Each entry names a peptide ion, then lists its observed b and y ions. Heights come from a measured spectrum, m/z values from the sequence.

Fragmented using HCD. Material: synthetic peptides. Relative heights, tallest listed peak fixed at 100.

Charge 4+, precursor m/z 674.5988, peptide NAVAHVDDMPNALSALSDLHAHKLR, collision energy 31
674.378|100 [y12(2+)]  953.415|24 [b9]  630.862|20 [y11(2+)]  730.920|20 [y13(2+)]  595.344|18 [y10(2+)]
581.660|14 [y16(3+)]  822.374|14 [b8]  538.802|13 [y9(2+)]  618.277|12 [b12(2+)]  766.439|10 [y14(2+)]
437.772|9 [y7(2+)]  582.759|9 [b11(2+)]  624.394|9 [y5]  553.357|8 [y4]  175.119|7 [y1]
761.453|7 [y6]  186.087|6 [b2]  823.460|6 [y15(2+)]  871.987|6 [y16(2+)]  285.156|4 [b3]
288.203|4 [y2]  381.230|4 [y6(2+)]  416.298|4 [y3]  525.737|4 [b10(2+)]  592.320|4 [b6]
1076.596|4 [y9]  493.252|3 [b5]  495.286|3 [y8(2+)]  874.537|3 [y7]  1235.547|3 [b12]
411.691|2 [b8(2+)]  989.564|2 [y8]  477.211|1 [b9(2+)]  707.347|1 [b7]  1164.510|1 [b11]
1189.680|1 [y10]  1347.749|1 [y12]

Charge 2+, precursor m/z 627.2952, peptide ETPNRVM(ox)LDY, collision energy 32
1023.493|100 [y8]  182.081|66 [y1]  297.108|40 [y2]  512.250|38 [y8(2+)]  231.098|23 [b2]
844.398|17 [b7]  926.440|13 [y7]  1072.509|12 [b9]  598.294|11 [b5]  957.482|9 [b8]
697.363|7 [b6]  410.192|6 [y3]  812.397|6 [y6]  422.703|2 [b7(2+)]  557.228|2 [y4]

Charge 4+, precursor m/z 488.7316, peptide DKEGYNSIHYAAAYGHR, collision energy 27
369.199|100 [y3]  532.263|55 [y4]  675.310|55 [b12(2+)]  523.252|51 [y9(2+)]  710.828|42 [b13(2+)]
266.635|35 [y4(2+)]  639.791|29 [b11(2+)]  680.331|26 [y12(2+)]  603.300|18 [y5]  623.310|16 [y11(2+)]
604.273|15 [b10(2+)]  312.178|14 [y2]  244.129|13 [b2]  522.741|13 [b9(2+)]  674.337|13 [y6]
175.119|12 [y1]  349.170|12 [y9(3+)]  185.103|11 [y3(2+)]  302.154|11 [y5(2+)]  373.172|11 [b3]
745.374|11 [y7]  454.722|9 [y8(2+)]  156.593|8 [y2(2+)]  579.794|8 [y10(2+)]  908.437|8 [y8]
527.252|7 [y14(3+)]  794.332|6 [b7]  337.672|5 [y6(2+)]  570.266|5 [y15(3+)]  790.374|5 [y14(2+)]
593.257|4 [b5]  907.416|4 [b8]  397.669|3 [b7(2+)]  453.890|3 [y12(3+)]  508.244|3 [y13(3+)]
707.299|3 [b6]  761.863|3 [y13(2+)]  354.153|2 [b6(2+)]  386.865|2 [y10(3+)]  415.876|2 [y11(3+)]
430.193|2 [b4]  792.360|2 [b14(2+)]  1044.474|2 [b9]  1045.496|2 [y9]  426.863|1 [b11(3+)]
889.400|1 [b16(2+)]

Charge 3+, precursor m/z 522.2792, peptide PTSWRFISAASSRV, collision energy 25
683.865|100 [y12(2+)]  734.389|75 [y13(2+)]  677.358|25 [y7]  199.108|17 [b2]  444.740|17 [b7(2+)]
448.251|17 [y4]  519.289|17 [y5]  640.349|8 [y11(2+)]

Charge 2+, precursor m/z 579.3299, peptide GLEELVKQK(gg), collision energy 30
616.378|100 [y4]  517.309|87 [y3]  261.156|80 [y1]  858.504|72 [y6]  171.113|70 [b2]
729.462|63 [y5]  542.282|30 [b5]  987.547|30 [y7]  300.155|25 [b3]  389.214|25 [y2]
429.198|23 [b4]  494.277|23 [y7(2+)]  641.350|18 [b6]

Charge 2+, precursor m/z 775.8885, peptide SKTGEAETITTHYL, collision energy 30
216.134|100 [b2]  1335.643|62 [y12]  628.810|53 [b12(2+)]  432.224|45 [y3]  710.341|39 [b13(2+)]
634.320|35 [y5]  317.182|32 [b3]  1234.595|32 [y11]  1048.531|29 [y9]  295.165|23 [y2]
1119.553|23 [b11]  848.451|20 [y7]  977.494|20 [y8]  503.246|18 [b5]  533.272|18 [y4]
747.404|14 [y6]  917.457|14 [b9]  1256.612|14 [b12]  703.326|12 [b7]  732.372|11 [y13(2+)]
574.283|9 [b6]  804.373|9 [b8]  1177.573|9 [y10]  1018.505|8 [b10]  374.203|6 [b4]
668.325|3 [y12(2+)]

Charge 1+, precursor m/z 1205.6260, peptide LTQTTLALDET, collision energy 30
444.245|100 [b4]  729.414|88 [b7]  545.293|83 [b5]  215.139|76 [b2]  343.198|74 [b3]
658.377|57 [b6]  842.498|19 [b8]  477.219|17 [y4]  661.340|14 [y6]  364.135|12 [y3]
249.108|7 [y2]  957.525|7 [b9]  762.388|5 [y7]  1086.568|5 [b10]

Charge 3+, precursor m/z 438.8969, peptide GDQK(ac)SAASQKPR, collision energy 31
422.735|100 [y8(2+)]  272.172|47 [y2]  615.357|46 [y5]  507.788|44 [y9(2+)]  686.394|38 [y6]
844.464|31 [y8]  343.701|30 [y6(2+)]  379.219|30 [y7(2+)]  400.267|27 [y3]  173.056|25 [b2]
757.432|22 [y7]  528.325|19 [y4]  308.182|17 [y5(2+)]  175.119|7 [y1]  301.114|5 [b3]
471.220|4 [b4]  571.817|4 [y10(2+)]  264.666|1 [y4(2+)]